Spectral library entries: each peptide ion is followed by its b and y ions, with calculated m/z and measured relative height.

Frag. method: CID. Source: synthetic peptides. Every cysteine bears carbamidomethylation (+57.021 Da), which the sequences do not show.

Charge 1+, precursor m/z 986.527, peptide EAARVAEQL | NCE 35
428.23 12 b4
460.24 2 y4
527.29 4 b5
559.31 3 y5
598.33 14 b6
715.41 6 y6
727.37 100 b7
786.45 10 y7
855.43 62 b8
857.48 75 y8

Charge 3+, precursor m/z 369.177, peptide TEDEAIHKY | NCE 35
182.08 4 y1
224.12 2 y3++
231.10 15 b2
310.18 3 y2
316.18 4 y5++
346.12 3 b3
380.70 5 y6++
438.22 100 y7++
447.24 6 y3
462.72 6 b8++
502.74 19 y8++
546.20 3 b5
560.32 1 y4
631.36 2 y5

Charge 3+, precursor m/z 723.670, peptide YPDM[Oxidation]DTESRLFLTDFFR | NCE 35
261.12 5 b2
376.15 7 b3
469.26 40 y3
473.25 4 y7++
523.19 4 b4
529.79 11 y8++
556.22 11 b9++
584.28 12 y4
612.76 7 b10++
638.21 18 b5
651.35 100 y10++
685.33 21 y5
686.30 32 b11++
715.88 39 y11++
739.26 4 b6
742.84 4 b12++
766.40 44 y12++
793.36 5 b13++
798.41 21 y6
823.91 30 y13++
850.88 21 b14++
868.30 16 b7
897.43 37 y14++
924.41 18 b15++
945.48 18 y7
955.33 81 b8
997.95 4 b16++
1003.47 33 y16++
1058.57 7 y8
1111.44 2 b9
1224.52 4 b10
1301.70 2 y10